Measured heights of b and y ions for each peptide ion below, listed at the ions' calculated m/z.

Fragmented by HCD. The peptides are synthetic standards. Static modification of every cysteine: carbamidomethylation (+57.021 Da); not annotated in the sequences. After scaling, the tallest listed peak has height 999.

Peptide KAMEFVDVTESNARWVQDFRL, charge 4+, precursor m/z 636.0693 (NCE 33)
(132.102 120) <y1>
(200.139 30) <b2>
(331.180 60) <b3>
(353.683 20) <b6^2+>
(411.197 30) <b7^2+>
(435.271 759) <y3>
(460.222 90) <b4>
(511.255 40) <b9^2+>
(550.298 90) <y4>
(560.307 30) <y8^2+>
(595.825 110) <y9^2+>
(607.291 410) <b5>
(652.847 160) <y10^2+>
(678.357 160) <y5>
(696.363 789) <y11^2+>
(706.359 180) <b6>
(760.884 699) <y12^2+>
(777.425 50) <y6>
(781.379 30) <y19^3+>
(789.883 40) <b14^2+>
(811.408 999) <y13^2+>
(821.386 649) <b7>
(860.942 140) <y14^2+>
(918.455 250) <y15^2+>
(920.455 160) <b8>

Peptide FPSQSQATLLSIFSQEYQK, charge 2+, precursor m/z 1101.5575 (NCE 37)
(147.113 413) <y1>
(245.128 643) <b2>
(275.171 562) <y2>
(332.160 471) <b3>
(438.235 861) <y3>
(460.219 436) <b4>
(547.251 126) <b5>
(567.277 620) <y4>
(675.310 241) <b6>
(695.336 276) <y5>
(746.347 126) <b7>
(782.368 815) <y6>
(929.436 999) <y7>
(960.479 138) <b9>
(1042.520 299) <y8>
(1073.563 126) <b10>
(1129.552 517) <y9>
(1242.636 344) <y10>
(1355.721 161) <y11>
(1456.768 126) <y12>
(1527.805 172) <y13>
(1742.896 149) <y15>

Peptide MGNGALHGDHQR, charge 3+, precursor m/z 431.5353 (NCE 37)
(175.119 370) <y1>
(189.069 100) <b2>
(220.622 20) <y3^2+>
(303.178 160) <y2>
(306.646 40) <y5^2+>
(375.176 649) <y6^2+>
(431.718 60) <y7^2+>
(440.236 999) <y3>
(467.236 20) <y8^2+>
(495.747 40) <y9^2+>
(552.768 20) <y10^2+>
(555.263 120) <y4>
(581.279 20) <y11^2+>
(612.285 909) <y5>
(749.344 599) <y6>
(862.428 170) <y7>
(933.465 30) <y8>
(990.486 40) <y9>

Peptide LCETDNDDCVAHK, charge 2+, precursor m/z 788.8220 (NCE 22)
(147.113 150) <y1>
(274.122 869) <b2>
(284.172 290) <y2>
(355.209 360) <y3>
(403.165 480) <b3>
(454.277 90) <y4>
(504.212 210) <b4>
(587.743 40) <y10^2+>
(614.308 270) <y5>
(619.239 310) <b5>
(652.265 430) <y11^2+>
(715.769 220) <b12^2+>
(729.335 260) <y6>
(732.280 999) <y12^2+>
(733.282 90) <b6>
(844.362 230) <y7>
(848.309 150) <b7>
(958.405 509) <y8>
(963.336 160) <b8>
(1073.432 440) <y9>
(1174.479 769) <y10>
(1222.435 90) <b10>
(1293.472 90) <b11>
(1303.522 989) <y11>
(1430.531 150) <b12>

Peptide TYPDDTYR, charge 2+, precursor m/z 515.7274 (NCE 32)
(175.119 40) <y1>
(265.118 80) <b2>
(338.182 10) <y2>
(383.672 559) <y6^2+>
(439.230 120) <y3>
(465.204 10) <y7^2+>
(554.257 220) <y4>
(669.284 260) <y5>
(766.337 999) <y6>

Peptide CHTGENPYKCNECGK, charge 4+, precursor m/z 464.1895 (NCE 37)
(147.113 260) <y1>
(204.134 300) <y2>
(298.097 999) <b2>
(364.165 509) <y3>
(385.836 140) <y9^3+>
(399.145 180) <b3>
(448.192 310) <y7^2+>
(456.166 250) <b4>
(493.208 140) <y4>
(529.723 190) <y8^2+>
(578.250 460) <y9^2+>
(585.209 330) <b5>
(607.250 180) <y5>
(699.252 100) <b6>
(767.281 509) <y6>
(895.376 290) <y7>
(1058.439 190) <y8>

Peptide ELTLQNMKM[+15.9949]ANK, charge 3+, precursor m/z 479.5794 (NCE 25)
(147.113 50) <y1>
(243.134 50) <b2>
(261.156 10) <y2>
(304.165 20) <y5^2+>
(332.193 10) <y3>
(369.685 20) <y6^2+>
(426.707 170) <y7^2+>
(490.736 669) <y8^2+>
(547.278 569) <y9^2+>
(588.791 60) <b10^2+>
(597.802 999) <y10^2+>
(607.323 30) <y5>
(738.364 20) <y6>
(852.407 50) <y7>
(980.465 20) <y8>

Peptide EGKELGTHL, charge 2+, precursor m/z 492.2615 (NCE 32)
(132.102 120) <y1>
(187.071 30) <b2>
(269.161 999) <y2>
(279.150 80) <b5^2+>
(315.166 100) <b3>
(370.208 200) <y3>
(399.229 300) <y7^2+>
(426.714 490) <b8^2+>
(427.230 919) <y4>
(427.740 300) <y8^2+>
(444.209 210) <b4>
(540.314 739) <y5>
(557.293 80) <b5>
(614.314 70) <b6>
(669.357 869) <y6>
(715.362 100) <b7>
(797.452 90) <y7>
(852.421 80) <b8>
(854.473 110) <y8>